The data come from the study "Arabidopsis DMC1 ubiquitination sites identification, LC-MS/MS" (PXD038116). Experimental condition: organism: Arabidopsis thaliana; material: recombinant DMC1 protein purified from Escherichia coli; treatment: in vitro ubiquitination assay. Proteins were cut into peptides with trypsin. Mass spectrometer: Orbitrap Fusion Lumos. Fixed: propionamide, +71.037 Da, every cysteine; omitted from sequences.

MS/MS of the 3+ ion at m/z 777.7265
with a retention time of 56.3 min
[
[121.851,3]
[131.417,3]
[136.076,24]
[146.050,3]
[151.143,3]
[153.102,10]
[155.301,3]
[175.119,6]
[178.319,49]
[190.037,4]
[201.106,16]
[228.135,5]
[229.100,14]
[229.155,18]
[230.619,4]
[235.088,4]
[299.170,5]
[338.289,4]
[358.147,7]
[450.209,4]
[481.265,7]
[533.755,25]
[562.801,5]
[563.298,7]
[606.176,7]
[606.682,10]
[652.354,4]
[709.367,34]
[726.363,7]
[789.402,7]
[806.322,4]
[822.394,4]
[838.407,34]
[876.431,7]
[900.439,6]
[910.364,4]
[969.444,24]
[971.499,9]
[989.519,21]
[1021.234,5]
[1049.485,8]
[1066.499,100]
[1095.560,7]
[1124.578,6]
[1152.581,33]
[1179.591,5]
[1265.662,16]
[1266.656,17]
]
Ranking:
1) LNAQPHGASLYLPMEGLNSYR | 99%
Molecular formula: C103H159N29O31S
Calculated mass: 2330.1478 Da
Precursor mass error: +4.3 ppm
Matched intensity: 70%
Backbone bonds with an ion: 11 of 20
Neutral mass: 2330.158 Da
Fragment ions: y1+ at 175.12; y6+ at 709.37; y7+ at 838.41; y8+ at 969.44; y9+ at 1066.50; y9++ at 533.76; y10+ at 1179.59; b2+ at 228.14; b3+ at 299.17; b8+ at 789.40; b9+ at 876.43; b10+ at 989.52; b11+ at 1152.58; b12+ at 1265.66; y9-NH3+ at 1049.49; b10-H2O+ at 971.50; internal PM-CO at 201.11; internal PM at 229.10; internal PME at 358.15; internal PHGAS at 450.21; internal PHGASL at 563.30; imm(Y) at 136.08; b12+ isotope at 1266.66